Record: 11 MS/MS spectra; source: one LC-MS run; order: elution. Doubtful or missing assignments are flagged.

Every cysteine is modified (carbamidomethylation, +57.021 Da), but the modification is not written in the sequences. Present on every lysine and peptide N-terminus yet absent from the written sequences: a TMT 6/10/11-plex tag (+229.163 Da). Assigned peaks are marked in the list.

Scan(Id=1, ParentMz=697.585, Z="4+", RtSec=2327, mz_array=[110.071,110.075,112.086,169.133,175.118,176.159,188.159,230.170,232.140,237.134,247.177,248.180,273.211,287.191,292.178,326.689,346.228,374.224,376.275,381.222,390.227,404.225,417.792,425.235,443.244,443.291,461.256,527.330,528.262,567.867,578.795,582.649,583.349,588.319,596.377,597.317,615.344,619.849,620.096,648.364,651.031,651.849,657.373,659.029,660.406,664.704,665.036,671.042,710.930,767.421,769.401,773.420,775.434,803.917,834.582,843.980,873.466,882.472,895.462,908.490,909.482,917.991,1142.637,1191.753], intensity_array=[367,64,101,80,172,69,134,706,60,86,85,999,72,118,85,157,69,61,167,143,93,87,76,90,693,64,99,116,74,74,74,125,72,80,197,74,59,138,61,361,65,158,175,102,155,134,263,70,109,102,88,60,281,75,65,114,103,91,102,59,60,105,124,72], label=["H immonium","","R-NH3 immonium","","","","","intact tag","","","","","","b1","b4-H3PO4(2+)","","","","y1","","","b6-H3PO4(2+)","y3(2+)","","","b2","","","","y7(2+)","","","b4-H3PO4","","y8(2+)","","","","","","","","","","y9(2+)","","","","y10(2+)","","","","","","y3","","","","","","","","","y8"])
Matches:
#1 GRAS(ph)SHS(ph)S(ph)QTQGGGSVTKK (tentative)
#2 GRAS(ph)S(ph)HS(ph)SQTQGGGSVTKK (doubtful)
#3 GRASS(ph)HS(ph)S(ph)QTQGGGSVTKK (doubtful)
#4 GRAS(ph)S(ph)HSS(ph)QTQGGGSVTKK (doubtful)
Same sequence; the site is what is uncertain.
Organism: Homo sapiens | Measured neutral mass: 2786.311 Da

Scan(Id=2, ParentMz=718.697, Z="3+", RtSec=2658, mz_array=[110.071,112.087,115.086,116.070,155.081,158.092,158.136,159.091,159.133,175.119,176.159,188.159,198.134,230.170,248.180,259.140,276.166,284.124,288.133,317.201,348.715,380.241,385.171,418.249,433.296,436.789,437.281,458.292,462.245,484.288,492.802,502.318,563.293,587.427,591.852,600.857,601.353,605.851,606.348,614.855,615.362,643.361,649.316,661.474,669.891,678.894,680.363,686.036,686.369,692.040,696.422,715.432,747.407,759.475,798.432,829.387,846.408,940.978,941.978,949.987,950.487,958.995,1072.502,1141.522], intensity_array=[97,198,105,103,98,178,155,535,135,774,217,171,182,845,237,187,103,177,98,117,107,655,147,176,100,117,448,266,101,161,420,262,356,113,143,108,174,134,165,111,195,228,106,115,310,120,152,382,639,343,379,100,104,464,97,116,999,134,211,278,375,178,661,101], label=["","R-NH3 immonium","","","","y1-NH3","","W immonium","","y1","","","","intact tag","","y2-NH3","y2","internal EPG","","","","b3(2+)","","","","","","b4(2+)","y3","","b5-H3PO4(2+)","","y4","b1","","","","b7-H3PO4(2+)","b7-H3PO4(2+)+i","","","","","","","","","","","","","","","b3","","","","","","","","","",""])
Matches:
#1 KGDRS(ph)PEPGQTWTR with an M+1 precursor (leaning)
Measured neutral mass: 2153.069 Da (M+1 peak)

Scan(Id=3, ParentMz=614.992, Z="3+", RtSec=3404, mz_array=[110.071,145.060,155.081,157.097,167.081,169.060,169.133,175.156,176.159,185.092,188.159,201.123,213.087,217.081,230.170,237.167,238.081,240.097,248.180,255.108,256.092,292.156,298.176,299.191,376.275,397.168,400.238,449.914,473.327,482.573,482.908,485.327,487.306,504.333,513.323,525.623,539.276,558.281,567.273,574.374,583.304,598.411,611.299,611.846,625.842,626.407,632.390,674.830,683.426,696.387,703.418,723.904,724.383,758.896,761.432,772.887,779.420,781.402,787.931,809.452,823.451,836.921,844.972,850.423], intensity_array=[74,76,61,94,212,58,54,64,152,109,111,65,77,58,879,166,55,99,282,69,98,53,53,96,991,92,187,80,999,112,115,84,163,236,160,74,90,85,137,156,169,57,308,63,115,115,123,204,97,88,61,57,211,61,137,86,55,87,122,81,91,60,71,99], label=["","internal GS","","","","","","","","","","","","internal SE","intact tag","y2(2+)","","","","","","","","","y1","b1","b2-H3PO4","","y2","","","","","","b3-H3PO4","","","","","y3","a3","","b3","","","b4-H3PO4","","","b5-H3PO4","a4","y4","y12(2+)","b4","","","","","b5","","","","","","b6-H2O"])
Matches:
#1 S(ph)TIIGSQGSETPK (fairly confident)
#2 ST(ph)IIGSQGSETPK (doubtful)
Same sequence; the site is what is uncertain.
Theoretical neutral mass: 1841.9542 Da | Organism: Homo sapiens | Measured neutral mass: 1841.954 Da

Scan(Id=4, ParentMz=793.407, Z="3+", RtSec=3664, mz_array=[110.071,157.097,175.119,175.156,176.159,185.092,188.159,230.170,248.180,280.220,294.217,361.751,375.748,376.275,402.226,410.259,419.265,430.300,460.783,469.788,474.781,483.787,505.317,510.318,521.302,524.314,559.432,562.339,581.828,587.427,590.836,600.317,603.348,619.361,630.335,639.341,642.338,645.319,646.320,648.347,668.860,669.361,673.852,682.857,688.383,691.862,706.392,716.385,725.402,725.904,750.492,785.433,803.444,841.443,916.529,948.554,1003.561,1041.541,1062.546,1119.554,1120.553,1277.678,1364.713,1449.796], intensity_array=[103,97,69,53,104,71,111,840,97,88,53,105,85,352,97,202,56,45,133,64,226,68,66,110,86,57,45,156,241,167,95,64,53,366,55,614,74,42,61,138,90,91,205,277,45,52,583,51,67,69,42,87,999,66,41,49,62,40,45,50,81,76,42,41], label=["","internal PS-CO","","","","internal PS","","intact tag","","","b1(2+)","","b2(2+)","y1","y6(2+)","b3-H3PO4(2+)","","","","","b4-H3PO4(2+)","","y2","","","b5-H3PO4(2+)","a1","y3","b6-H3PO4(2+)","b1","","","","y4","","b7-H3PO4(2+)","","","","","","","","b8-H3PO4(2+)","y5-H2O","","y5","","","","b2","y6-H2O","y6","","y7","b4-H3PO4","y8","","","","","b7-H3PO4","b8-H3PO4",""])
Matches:
#1 KYS(ph)EVDDSLPSGGEK (confident)
Theoretical neutral mass: 2377.2023 Da | Organism: Homo sapiens | Measured neutral mass: 2377.199 Da

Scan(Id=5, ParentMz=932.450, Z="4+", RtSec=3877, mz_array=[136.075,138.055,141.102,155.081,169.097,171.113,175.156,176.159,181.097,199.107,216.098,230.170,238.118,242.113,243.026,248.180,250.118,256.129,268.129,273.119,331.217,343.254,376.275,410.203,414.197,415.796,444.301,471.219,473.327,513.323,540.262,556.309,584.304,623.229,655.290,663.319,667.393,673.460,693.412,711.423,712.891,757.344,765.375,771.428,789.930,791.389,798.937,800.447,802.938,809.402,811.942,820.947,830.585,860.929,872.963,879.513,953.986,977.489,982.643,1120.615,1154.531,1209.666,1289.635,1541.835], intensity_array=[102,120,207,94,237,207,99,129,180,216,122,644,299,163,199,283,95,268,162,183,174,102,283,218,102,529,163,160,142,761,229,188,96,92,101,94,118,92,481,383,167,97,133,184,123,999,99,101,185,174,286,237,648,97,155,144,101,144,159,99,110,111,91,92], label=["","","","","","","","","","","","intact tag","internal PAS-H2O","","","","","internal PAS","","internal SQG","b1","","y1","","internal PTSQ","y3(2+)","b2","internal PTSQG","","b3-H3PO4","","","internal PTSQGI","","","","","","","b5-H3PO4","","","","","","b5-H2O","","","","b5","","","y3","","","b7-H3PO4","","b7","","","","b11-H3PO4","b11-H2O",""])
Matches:
#1 TLS(ph)PTPASATAPTSQGIPTSDEES(ph)T(ph)PKK (leaning)
Measured neutral mass: 3725.771 Da

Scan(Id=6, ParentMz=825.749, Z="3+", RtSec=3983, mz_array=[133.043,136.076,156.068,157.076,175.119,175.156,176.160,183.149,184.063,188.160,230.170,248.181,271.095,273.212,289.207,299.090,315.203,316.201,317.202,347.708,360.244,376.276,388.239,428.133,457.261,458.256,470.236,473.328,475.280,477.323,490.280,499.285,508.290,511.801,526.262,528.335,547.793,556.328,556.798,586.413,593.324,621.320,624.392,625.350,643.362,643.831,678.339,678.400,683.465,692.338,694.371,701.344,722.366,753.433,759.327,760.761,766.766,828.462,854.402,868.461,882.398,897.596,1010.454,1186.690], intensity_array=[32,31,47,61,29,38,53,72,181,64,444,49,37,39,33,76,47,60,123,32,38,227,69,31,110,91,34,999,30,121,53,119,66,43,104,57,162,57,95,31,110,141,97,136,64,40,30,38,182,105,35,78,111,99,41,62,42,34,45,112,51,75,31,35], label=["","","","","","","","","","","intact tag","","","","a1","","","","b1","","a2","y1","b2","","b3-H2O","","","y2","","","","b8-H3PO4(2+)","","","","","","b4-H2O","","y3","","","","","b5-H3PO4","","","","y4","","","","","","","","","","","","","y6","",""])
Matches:
#1 SASVS(ph)PTRNS(ph)SNTLPIPK with an M+1 precursor (doubtful)
#2 SASVS(ph)PTRNSS(ph)NTLPIPK with an M+1 precursor (doubtful)
#3 SAS(ph)VSPTRNS(ph)SNTLPIPK with an M+1 precursor (doubtful)
#4 SAS(ph)VSPTRNSS(ph)NTLPIPK with an M+1 precursor (doubtful)
Same sequence; the site is what is uncertain.
Organism: Homo sapiens | Measured neutral mass: 2474.225 Da (M+1 peak)

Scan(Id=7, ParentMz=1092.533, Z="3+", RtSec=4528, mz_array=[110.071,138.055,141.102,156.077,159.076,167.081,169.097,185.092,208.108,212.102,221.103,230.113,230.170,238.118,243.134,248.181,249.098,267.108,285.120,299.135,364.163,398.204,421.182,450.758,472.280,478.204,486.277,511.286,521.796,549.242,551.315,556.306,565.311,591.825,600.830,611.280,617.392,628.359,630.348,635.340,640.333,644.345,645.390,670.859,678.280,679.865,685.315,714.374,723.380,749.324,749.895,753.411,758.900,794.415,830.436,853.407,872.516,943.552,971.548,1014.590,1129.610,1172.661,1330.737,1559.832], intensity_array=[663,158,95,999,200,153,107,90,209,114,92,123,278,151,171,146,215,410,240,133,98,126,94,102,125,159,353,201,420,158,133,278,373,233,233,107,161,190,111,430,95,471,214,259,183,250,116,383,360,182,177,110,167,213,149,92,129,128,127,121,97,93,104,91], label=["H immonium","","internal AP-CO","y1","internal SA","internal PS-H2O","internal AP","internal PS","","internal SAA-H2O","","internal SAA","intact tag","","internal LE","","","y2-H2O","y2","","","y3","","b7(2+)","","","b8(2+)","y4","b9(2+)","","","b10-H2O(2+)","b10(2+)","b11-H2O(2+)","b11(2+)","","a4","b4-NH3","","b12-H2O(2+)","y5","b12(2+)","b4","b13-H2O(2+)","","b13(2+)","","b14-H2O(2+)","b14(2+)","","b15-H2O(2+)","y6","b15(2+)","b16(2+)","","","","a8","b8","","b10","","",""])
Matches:
#1 RSTAPSAAASASASAAASS(ph)PAGGGAEALELLEH (leaning)
#2 RSTAPSAAASASASAAAS(ph)SPAGGGAEALELLEH (doubtful)
Same sequence; the site is what is uncertain.
Organism: Homo sapiens | Measured neutral mass: 3274.577 Da

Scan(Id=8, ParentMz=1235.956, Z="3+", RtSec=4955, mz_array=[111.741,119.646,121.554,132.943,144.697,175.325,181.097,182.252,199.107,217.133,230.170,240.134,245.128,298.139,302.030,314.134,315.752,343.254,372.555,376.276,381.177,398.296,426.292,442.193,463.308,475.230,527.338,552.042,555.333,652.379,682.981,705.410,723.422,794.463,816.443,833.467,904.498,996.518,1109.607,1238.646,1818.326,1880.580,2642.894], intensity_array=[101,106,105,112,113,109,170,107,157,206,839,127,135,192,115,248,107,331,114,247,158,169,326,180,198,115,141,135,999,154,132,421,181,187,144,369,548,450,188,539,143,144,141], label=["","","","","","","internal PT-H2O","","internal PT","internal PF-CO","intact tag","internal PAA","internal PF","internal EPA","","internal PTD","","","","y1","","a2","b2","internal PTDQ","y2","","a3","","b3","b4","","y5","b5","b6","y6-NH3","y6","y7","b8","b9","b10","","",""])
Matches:
#1 PVEPAASDLEPFT(ph)PTDQSVTPEAIAQGGQSK (tentative)
#2 PVEPAASDLEPFTPTDQSVT(ph)PEAIAQGGQSK (doubtful)
#3 PVEPAASDLEPFTPTDQS(ph)VTPEAIAQGGQSK (doubtful)
#4 PVEPAASDLEPFTPT(ph)DQSVTPEAIAQGGQSK (doubtful)
Same sequence; the site is what is uncertain.
Organism: Homo sapiens | Measured neutral mass: 3704.846 Da

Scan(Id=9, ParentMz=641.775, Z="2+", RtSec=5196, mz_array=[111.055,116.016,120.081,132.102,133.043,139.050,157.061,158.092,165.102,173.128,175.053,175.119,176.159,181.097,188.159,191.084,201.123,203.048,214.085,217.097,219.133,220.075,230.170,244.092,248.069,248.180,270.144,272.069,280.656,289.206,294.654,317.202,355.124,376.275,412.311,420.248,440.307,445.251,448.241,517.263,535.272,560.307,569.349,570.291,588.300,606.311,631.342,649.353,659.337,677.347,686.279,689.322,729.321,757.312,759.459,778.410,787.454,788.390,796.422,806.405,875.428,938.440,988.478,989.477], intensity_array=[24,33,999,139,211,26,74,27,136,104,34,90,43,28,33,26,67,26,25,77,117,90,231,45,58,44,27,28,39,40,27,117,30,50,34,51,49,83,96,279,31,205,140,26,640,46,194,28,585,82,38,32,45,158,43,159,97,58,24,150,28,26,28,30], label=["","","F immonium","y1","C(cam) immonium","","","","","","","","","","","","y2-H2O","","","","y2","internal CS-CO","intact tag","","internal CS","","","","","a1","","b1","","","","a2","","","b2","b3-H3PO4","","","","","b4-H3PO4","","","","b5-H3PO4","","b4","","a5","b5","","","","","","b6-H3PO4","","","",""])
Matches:
#1 SMS(ph)AAFCSL (confident)
Theoretical neutral mass: 1281.5338 Da | Organism: Homo sapiens | Measured neutral mass: 1281.535 Da

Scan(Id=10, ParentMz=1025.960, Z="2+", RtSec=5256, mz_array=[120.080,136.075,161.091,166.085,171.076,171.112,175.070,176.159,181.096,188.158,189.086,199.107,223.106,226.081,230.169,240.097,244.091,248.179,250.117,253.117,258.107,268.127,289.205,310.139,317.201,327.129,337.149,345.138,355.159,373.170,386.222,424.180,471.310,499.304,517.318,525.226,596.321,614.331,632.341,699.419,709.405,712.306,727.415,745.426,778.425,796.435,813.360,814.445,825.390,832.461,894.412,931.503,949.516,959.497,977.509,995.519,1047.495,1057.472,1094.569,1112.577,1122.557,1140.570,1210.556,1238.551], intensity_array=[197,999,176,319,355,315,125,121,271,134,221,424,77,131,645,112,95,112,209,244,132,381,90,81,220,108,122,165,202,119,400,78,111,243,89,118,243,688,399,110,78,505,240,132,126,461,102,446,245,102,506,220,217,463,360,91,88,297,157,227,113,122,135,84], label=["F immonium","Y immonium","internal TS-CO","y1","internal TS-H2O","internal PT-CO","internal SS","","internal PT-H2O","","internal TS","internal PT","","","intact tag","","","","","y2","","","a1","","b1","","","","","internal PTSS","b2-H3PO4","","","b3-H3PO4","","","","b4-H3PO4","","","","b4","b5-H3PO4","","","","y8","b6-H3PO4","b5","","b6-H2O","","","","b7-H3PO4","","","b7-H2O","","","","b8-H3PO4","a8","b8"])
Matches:
#1 SS(ph)LDLSYYPTSSSTSF (fairly confident)
Theoretical neutral mass: 2049.9023 Da | Organism: Homo sapiens | Measured neutral mass: 2049.905 Da

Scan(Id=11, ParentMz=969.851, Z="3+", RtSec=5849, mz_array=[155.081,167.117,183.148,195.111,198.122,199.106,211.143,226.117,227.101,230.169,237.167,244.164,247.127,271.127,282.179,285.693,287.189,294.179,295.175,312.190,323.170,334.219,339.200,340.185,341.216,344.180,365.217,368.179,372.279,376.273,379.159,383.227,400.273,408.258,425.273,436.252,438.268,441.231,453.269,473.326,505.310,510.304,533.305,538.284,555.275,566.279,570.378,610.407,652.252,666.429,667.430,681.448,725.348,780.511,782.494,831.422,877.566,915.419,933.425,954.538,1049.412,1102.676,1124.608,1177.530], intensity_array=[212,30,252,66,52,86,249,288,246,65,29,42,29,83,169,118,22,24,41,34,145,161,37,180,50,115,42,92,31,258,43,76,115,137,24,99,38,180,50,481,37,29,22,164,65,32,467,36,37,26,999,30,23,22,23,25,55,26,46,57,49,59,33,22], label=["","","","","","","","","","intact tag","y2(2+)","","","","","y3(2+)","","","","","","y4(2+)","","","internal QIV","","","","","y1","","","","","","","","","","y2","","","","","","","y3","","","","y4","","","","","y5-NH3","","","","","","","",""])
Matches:
#1 QTAQQIVS(ph)HVQNKGT(ph)PPPK with an M+2 precursor (doubtful)
#2 QT(ph)AQQIVS(ph)HVQNKGTPPPK with an M+2 precursor (doubtful)
#3 QT(ph)AQQIVSHVQNKGT(ph)PPPK with an M+2 precursor (doubtful)
Same sequence; the site is what is uncertain.
Measured neutral mass: 2906.531 Da (M+2 peak)

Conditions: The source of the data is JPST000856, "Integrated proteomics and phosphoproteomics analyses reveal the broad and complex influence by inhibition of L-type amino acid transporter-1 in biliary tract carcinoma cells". The sample was taken from Homo sapiens. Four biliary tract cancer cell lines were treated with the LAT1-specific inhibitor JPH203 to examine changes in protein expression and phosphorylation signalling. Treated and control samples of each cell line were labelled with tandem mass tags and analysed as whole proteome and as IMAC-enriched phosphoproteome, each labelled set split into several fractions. The sample: strain: KKU-213; material: biliary tract cancer cells; extract: IMAC phosphopeptide enrichment. For digestion, trypsin was used. Source instrument: Q Exactive.